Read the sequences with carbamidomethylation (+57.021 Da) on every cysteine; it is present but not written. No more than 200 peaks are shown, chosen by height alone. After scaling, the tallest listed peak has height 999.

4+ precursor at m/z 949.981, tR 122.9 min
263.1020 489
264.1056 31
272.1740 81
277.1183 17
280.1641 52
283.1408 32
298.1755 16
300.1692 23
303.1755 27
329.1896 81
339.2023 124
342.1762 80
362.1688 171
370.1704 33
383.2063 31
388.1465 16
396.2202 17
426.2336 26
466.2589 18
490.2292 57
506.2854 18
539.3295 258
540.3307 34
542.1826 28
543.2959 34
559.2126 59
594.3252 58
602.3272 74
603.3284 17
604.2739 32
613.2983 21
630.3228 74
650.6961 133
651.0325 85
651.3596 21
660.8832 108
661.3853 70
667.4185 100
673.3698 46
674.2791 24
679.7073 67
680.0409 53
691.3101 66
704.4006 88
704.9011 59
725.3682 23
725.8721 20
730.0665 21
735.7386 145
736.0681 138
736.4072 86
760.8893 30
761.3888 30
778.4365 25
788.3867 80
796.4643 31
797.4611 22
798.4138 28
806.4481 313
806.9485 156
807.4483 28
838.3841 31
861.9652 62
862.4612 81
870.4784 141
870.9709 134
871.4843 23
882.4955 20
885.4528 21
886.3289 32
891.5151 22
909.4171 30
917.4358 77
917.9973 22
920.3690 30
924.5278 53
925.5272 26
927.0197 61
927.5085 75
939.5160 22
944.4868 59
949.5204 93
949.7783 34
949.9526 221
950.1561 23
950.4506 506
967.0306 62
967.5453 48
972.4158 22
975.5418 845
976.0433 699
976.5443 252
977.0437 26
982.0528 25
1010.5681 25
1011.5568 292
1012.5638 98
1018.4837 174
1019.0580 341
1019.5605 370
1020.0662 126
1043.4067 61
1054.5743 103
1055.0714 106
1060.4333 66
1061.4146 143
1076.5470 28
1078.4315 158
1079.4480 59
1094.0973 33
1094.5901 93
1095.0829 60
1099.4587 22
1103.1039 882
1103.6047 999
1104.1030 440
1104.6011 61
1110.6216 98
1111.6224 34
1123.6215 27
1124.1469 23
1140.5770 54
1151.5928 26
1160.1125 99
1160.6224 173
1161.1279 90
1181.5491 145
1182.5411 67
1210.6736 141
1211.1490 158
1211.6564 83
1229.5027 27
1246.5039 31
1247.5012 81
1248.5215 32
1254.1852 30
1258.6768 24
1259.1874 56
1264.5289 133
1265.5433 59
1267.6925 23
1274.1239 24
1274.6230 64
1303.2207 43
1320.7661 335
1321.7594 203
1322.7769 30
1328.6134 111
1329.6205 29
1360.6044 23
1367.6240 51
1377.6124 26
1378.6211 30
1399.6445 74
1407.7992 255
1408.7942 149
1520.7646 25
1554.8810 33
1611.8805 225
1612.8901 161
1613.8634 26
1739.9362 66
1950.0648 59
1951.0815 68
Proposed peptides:
1. DFVQNSNDSAWLTNPASPLQGFSPLVSQEKPIGPR (prob. 0.99)
Theoretical neutral mass: 3795.8857 Da | Backbone bonds with an ion: 28 of 34 | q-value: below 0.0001 | From protein: Acyl-homoserine lactone acylase PvdQ (pvdQ, Q9I194) | Location: 479-513 | Protein's organism: Pseudomonas aeruginosa | Precursor neutral mass: 3795.895 Da
Ions assigned:
| m/z | ion |
|---|---|
| 272.1740 | y2 |
| 329.1896 | y3 |
| 539.3295 | y5 |
| 667.4185 | y6 |
| 796.4643 | y7 |
| 924.5278 | y8 |
| 1011.5568 | y9 |
| 506.2854 | y9²⁺ |
| 1110.6216 | y10 |
| 1320.7661 | y12 |
| 660.8832 | y12²⁺ |
| 1407.7992 | y13 |
| 704.4006 | y13²⁺ |
| 1554.8810 | y14 |
| 1611.8805 | y15 |
| 806.4481 | y15²⁺ |
| 1739.9362 | y16 |
| 870.4784 | y16²⁺ |
| 927.0197 | y17²⁺ |
| 1950.0648 | y18 |
| 975.5418 | y18²⁺ |
| 650.6961 | y18³⁺ |
| 1019.0580 | y19²⁺ |
| 679.7073 | y19³⁺ |
| 1054.5743 | y20²⁺ |
| 1103.1039 | y21²⁺ |
| 735.7386 | y21³⁺ |
| 1160.1125 | y22²⁺ |
| 1210.6736 | y23²⁺ |
| 263.1020 | b2 |
| 362.1688 | b3 |
| 490.2292 | b4 |
| 604.2739 | b5 |
| 691.3101 | b6 |
| 920.3690 | b8 |
| 1078.4315 | b10 |
| 1264.5289 | b11 |
| 1377.6124 | b12 |
| 861.9652 | y16-NH3²⁺ |
| 917.9973 | y17-H2O²⁺ |
| 967.0306 | y18-NH3²⁺ |
| 1094.0973 | y21-H2O²⁺ |
| 1094.5901 | y21-NH3²⁺ |
| 1151.5928 | y22-NH3²⁺ |
| 1258.6768 | y24-NH3²⁺ |
| 674.2791 | b6-NH3 |
| 1060.4333 | b10-H2O |
| 1061.4146 | b10-NH3 |
| 1246.5039 | b11-H2O |
| 1247.5012 | b11-NH3 |
| 1360.6044 | b12-NH3 |
| 280.1641 | int(SPL-H2O) |
| 283.1408 | int(NPA) |
| 298.1755 | int(SPL) |
| 300.1692 | int(WL) |
| 339.2023 | int(PLQ) |
| 342.1762 | int(VQN) |
| 370.1704 | int(NPAS) |
| 388.1465 | int(NDSA) |
| 426.2336 | int(LTNP) |
| 543.2959 | int(PLQGF) |
| 594.3252 | int(PASPLQ) |
| 630.3228 | int(PLQGFS) |
| 264.1056 | b2 iso1 |
| 540.3307 | y5 iso1 |
| 651.0325 | y18³⁺ iso1 |
| 661.3853 | y12²⁺ iso1 |
| 680.0409 | y19³⁺ iso1 |
| 704.9011 | y13²⁺ iso1 |
| 736.0681 | y21³⁺ iso1 |
| 736.4072 | y21³⁺ iso2 |
| 797.4611 | y7 iso1 |
| 806.9485 | y15²⁺ iso1 |
| 807.4483 | y15²⁺ iso2 |
| 862.4612 | y16-NH3²⁺ iso1 |
| 925.5272 | y8 iso1 |
| 976.0433 | y18²⁺ iso1 |
| 976.5443 | y18²⁺ iso2 |
| 977.0437 | y18²⁺ iso3 |
| 1012.5638 | y9 iso1 |
| 1019.5605 | y19²⁺ iso1 |
| 1020.0662 | y19²⁺ iso2 |
| 1055.0714 | y20²⁺ iso1 |
| 1095.0829 | y21-NH3²⁺ iso1 |
| 1103.6047 | y21²⁺ iso1 |
| 1104.1030 | y21²⁺ iso2 |
| 1104.6011 | y21²⁺ iso3 |
| 1111.6224 | y10 iso1 |
| 1160.6224 | y22²⁺ iso1 |
| 1161.1279 | y22²⁺ iso2 |
| 1259.1874 | y24-NH3²⁺ iso1 |
| 1265.5433 | b11 iso1 |
| 1321.7594 | y12 iso1 |
| 1378.6211 | b12 iso1 |
| 1408.7942 | y13 iso1 |
| 1612.8901 | y15 iso1 |
| 1951.0815 | y18 iso1 |

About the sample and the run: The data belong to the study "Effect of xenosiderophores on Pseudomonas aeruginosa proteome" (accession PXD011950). The biological material was derived from Pseudomonas aeruginosa PAO1. Cells lysed by sonication; protein precipitated with ammonium acetate in methanol, reduced, alkylated and digested with trypsin; nanoLC-MS/MS on an EASY-nLC 1000 with a Q Exactive Plus, label-free shotgun proteomics. Recorded for this sample: strain: PAO1; material: cell lysate; medium: iron-starvation medium. Protease: trypsin.